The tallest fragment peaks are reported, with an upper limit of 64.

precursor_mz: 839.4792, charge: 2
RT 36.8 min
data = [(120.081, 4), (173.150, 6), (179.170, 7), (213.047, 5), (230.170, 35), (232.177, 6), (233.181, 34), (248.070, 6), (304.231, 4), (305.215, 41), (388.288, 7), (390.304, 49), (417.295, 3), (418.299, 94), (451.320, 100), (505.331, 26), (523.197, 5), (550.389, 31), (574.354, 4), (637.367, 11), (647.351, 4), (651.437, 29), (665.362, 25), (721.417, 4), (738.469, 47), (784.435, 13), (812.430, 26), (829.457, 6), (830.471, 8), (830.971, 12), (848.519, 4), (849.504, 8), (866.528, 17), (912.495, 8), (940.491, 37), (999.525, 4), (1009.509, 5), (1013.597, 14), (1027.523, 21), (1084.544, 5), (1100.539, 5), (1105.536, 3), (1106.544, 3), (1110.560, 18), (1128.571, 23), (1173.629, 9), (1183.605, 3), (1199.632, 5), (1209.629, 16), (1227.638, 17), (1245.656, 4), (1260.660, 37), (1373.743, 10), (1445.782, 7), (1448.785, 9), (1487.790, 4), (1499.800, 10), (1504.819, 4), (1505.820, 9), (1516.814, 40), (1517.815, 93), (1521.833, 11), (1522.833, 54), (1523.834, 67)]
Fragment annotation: y1 +K[+304.2071] 451.320, y2 +V 550.389, y3 +T 651.437, y4 +S 738.469, y5 +Q 866.528, y6 +F 1013.597, y7 +C[+57.0215] 1173.629, y8 +S 1260.660, b1 +[+304.2071]-I 418.299, b2 +S 505.331, b3 +C[+57.0215] 665.362, b4 +F 812.430, b5 +Q 940.491, b6 +S 1027.523, b7 +T 1128.571, b8 +V 1227.638, y5-18 848.519, y5-17 849.504, b3-18 647.351, b6-18 1009.509, b7-18 1110.560, b8-18 1209.629, a1 390.304, a3 637.367, a4 784.435, a5 912.495, a6 999.525, precursor-18^2+ 830.471, precursor-17^2+ 830.971, SC[+57.0215] internal 248.070, SC[+57.0215]FQ internal 523.197, Imm-F 120.081, whole tag 305.215
Match: [+304.2071]-ISC[+57.0215]FQSTVK[+304.2071] (prob. 0.99)
Modifications: a TMTpro tag on the N-terminus, carbamidomethylation on C3 and a TMTpro tag on K9
Formula: C62[13C]14H126N14[15N]4O21S
Precursor mass error: +1.3 ppm
Source protein: WD repeat-containing protein 41 (WDR41, Q9HAD4)
Protein positions: 129-137
Order not shown by the fragments: none

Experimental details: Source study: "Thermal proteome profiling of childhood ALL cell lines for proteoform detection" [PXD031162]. Source species: Homo sapiens. Cells heated 3 min at 8 temperatures (41–63 °C), freeze-thaw lysis, soluble fraction digested with Lys-C/trypsin, TMTpro 16-plex labeled (two cell lines per set), HiRIEF fractionation (pI 3-10), nanoLC C18 on Q Exactive HF, DDA top5 HCD. The digesting enzyme was trypsin. Precursors were fragmented using HCD; instrument: Q Exactive HF.